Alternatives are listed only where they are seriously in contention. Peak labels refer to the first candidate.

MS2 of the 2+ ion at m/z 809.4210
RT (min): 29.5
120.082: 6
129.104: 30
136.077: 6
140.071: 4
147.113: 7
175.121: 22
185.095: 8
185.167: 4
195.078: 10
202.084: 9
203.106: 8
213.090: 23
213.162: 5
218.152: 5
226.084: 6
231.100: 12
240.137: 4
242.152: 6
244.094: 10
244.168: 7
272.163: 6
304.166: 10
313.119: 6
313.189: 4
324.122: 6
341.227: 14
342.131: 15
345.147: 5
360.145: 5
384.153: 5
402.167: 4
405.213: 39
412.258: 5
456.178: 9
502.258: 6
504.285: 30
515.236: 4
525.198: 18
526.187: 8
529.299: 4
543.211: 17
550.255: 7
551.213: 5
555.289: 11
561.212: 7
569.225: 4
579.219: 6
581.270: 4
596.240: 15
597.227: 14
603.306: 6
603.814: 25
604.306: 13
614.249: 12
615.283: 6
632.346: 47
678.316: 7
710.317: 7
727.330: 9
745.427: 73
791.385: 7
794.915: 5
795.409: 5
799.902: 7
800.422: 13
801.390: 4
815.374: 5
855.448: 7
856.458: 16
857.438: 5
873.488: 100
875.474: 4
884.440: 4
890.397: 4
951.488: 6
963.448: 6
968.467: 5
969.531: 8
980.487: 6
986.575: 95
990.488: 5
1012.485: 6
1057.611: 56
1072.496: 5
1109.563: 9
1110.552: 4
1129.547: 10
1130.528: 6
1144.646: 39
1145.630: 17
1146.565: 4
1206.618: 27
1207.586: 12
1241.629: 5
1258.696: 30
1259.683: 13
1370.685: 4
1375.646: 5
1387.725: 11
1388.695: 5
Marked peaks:
y7 873.488
y8 986.575
y6 745.427
y9 1057.611
y5 632.346
y3 405.213
y10 1144.646
y4 504.285
y11 1258.696
b2-H2O 213.090
y1 175.121
b5-H2O 543.211
y7-NH3 856.458
b3-H2O 342.131
p-H2O²⁺ 800.422
b6-H2O 614.249
b2 231.100
y12 1387.725
int. EN 244.094
y2 304.166
int. NS 202.084
b4-H2O 456.178
b7-H2O 727.330
a2 203.106
int. LQ 242.152
int. SAL 272.163
int. EN-H2O 226.084
b9-H2O 968.467
int. TEN 345.147
b3 360.145
int. ENSA 402.167
int. ALQ 313.189
What it could be:
#1 ETENSALQLQVTER [0.99]
Modifications: none
Calculated mass: 1616.8006 Da
Precursor error: +16.6 ppm
Cleavages seen: 12 of 13
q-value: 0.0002
Species: Homo sapiens
Specificity: one end was not made by the enzyme

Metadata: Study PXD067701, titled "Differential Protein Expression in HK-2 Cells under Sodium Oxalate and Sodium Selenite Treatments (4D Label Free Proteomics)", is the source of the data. The biological source of the sample is Homo sapiens. Sample conditions: strain: HK-2; material: cells. Cleavage enzyme: trypsin. Setup: Q Exactive, HCD.